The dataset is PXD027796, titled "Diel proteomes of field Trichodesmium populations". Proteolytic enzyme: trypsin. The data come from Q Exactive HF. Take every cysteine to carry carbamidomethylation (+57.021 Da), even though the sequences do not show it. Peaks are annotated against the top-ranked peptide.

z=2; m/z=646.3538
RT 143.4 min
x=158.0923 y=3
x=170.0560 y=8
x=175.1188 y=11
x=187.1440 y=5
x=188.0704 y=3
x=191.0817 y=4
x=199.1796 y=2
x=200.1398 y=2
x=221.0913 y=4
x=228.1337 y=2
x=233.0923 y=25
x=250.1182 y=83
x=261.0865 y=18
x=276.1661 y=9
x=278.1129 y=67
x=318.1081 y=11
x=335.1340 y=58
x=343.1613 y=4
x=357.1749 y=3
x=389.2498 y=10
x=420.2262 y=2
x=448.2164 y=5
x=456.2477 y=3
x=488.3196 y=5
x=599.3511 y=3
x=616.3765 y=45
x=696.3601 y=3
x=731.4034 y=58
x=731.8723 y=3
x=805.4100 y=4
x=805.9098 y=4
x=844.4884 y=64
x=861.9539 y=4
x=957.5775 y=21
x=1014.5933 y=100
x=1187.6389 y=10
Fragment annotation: 175.1188 = y1, 276.1661 = y2, 389.2498 = y3, 488.3196 = y4, 616.3765 = y5, 731.4034 = y6, 844.4884 = y7, 957.5775 = y8, 1014.5933 = y9, 278.1129 = b2, 335.1340 = b3, 448.2164 = b4, 158.0923 = y1-17, 599.3511 = y5-17, 261.0865 = b2-17, 318.1081 = b3-17, 250.1182 = a2, 420.2262 = a4, 200.1398 = int. QV-28, 221.0913 = int. YG, 228.1337 = int. QV, 343.1613 = int. DQV, 357.1749 = int. IDQ, 456.2477 = int. IDQV
Candidate: NYGLIDQVITR
Est. probability: 0.99
PTMs: none
Chemical formula: C57H94N16O18
Mass error: -0.1 ppm
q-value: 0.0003
Precursor neutral mass: 1290.693 Da